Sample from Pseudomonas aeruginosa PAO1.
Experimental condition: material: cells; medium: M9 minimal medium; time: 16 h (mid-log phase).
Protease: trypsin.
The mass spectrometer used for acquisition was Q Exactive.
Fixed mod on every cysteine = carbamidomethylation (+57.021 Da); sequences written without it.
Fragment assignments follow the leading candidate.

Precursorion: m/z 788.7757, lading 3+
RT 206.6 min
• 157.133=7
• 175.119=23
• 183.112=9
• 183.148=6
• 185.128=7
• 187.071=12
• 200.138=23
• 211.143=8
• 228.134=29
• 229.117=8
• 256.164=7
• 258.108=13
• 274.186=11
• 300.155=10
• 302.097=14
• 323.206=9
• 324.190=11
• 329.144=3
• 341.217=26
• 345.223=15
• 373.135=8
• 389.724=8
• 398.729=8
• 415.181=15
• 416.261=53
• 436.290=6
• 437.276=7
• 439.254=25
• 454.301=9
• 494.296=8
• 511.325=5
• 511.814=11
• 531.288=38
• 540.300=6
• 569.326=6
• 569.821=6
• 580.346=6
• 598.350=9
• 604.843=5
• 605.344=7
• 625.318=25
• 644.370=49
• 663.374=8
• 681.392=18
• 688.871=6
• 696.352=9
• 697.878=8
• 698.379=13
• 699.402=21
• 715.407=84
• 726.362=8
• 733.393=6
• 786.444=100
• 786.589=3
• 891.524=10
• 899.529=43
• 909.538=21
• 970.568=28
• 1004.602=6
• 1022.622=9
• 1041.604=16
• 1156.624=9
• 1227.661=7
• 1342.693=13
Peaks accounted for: 175.119 (y(1)); 274.186 (y(2)); 345.223 (y(3)); 416.261 (y(4)); 531.288 (y(5)); 644.370 (y(6)); 715.407 (y(7)); 786.444 (y(8)); 899.529 (y(9)); 970.568 (y(10)); 1041.604 (y(11)); 1156.624 (y(12)); 1227.661 (y(13)); 1342.693 (y(14)); 228.134 (b(2)); 341.217 (b(3)); 454.301 (b(4)); 511.325 (b(5)); 598.350 (b(6)); 699.402 (b(7)); 909.538 (b(9)); 1022.622 (b(10)); 698.379 (y(7)-NH3); 323.206 (b(3)-H2O); 324.190 (b(3)-NH3); 436.290 (b(4)-H2O); 437.276 (b(4)-NH3); 494.296 (b(5)-NH3); 580.346 (b(6)-H2O); 681.392 (b(7)-H2O); 891.524 (b(9)-H2O); 1004.602 (b(10)-H2O); 200.138 (a(2)); 157.133 (internal AL-CO); 183.148 (internal PL-CO); 185.128 (internal AL); 187.071 (internal DA); 211.143 (internal PL); 229.117 (internal LD); 256.164 (internal AAL); 258.108 (internal ADA); 300.155 (internal LDA); 302.097 (internal DAD); 329.144 (internal ADAA); 373.135 (internal DADA); 415.181 (internal LDAD); 439.254 (internal PLLD); 625.318 (internal PLLDAD)
Best match: QVILGSTPLLDADAALAALDAAVR
Confidence: 99%
Close rivals: none
Modifications: none; Molecular formula: C104H178N28O34; Monoisotopic mass: 2363.3060 Da; Precursor error: -0.3 ppm; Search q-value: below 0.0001; From protein: Probable glyceraldehyde-3-phosphate dehydrogenase (PA2323, Q9I1F5); Residues: 62-85; Species: Pseudomonas aeruginosa; Neutral mass: 2363.305 Da